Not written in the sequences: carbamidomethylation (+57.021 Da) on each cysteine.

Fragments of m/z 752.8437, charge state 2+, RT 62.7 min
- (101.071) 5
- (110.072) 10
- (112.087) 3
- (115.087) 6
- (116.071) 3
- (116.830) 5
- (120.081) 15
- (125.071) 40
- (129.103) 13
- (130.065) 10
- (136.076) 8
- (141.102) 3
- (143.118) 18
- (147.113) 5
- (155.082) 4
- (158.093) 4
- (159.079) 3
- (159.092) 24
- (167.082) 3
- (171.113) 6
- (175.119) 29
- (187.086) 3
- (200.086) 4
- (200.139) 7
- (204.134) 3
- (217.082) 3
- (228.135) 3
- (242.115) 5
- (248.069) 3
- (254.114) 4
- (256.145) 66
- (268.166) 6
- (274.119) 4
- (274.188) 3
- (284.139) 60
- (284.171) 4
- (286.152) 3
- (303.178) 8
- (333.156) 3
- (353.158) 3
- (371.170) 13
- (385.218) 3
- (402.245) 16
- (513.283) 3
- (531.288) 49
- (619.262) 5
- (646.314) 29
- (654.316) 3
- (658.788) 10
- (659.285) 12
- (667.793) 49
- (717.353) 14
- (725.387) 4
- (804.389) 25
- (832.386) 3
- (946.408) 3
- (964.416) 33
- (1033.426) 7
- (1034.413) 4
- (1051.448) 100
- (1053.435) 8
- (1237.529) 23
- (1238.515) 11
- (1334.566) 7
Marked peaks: 175.119 (y1); 303.178 (y2); 402.245 (y3); 531.288 (y4); 646.314 (y5); 717.353 (y6); 804.389 (y7); 964.416 (y8); 1051.448 (y9); 1237.529 (y10); 619.262 (y10^2+); 667.793 (y11^2+); 171.113 (b2); 268.166 (b3); 158.093 (y1-NH3); 286.152 (y2-NH3); 385.218 (y3-NH3); 513.283 (y4-H2O); 946.408 (y8-H2O); 1034.413 (y9-NH3); 658.788 (y11-H2O^2+); 659.285 (y11-NH3^2+); 143.118 (a2); 200.139 (int(VQ-CO)); 228.135 (int(VQ)); 248.069 (int(SC)); 256.145 (int(PW-CO)); 274.119 (int(WS)); 284.139 (int(PW)); 353.158 (int(PWS-H2O)); 371.170 (int(PWS)); 101.071 (immonium Q); 112.087 (immonium R-NH3); 159.092 (immonium W)
Candidate: GLPWSCSADEVQR (near certain)
Mass error: -3.2 ppm | Share of listed intensity explained: 76% | Cleavages seen: 11 of 12 | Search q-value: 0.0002 | Protein match: Heterogeneous nuclear ribonucleoprotein H (HNRNPH1, P31943) | Species: Homo sapiens | Measured neutral mass: 1503.673 Da

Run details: Species in the dataset: Escherichia coli and Homo sapiens. The study presents Orthogonal Organic Phase Separation (OOPS), a method that enriches RNA-binding proteins from the interface of an acid guanidinium-phenol-chloroform extraction, for proteomics. It is applied to human cell lines and E. coli, including UV-crosslinked versus non-crosslinked samples and a cell-cycle arrest model. Sample details: strain: HEK-293; material: cells; method: Q Exactive, data-dependent HCD, unlabeled. Protein digestion was performed with trypsin. MS/MS fragmentation: HCD.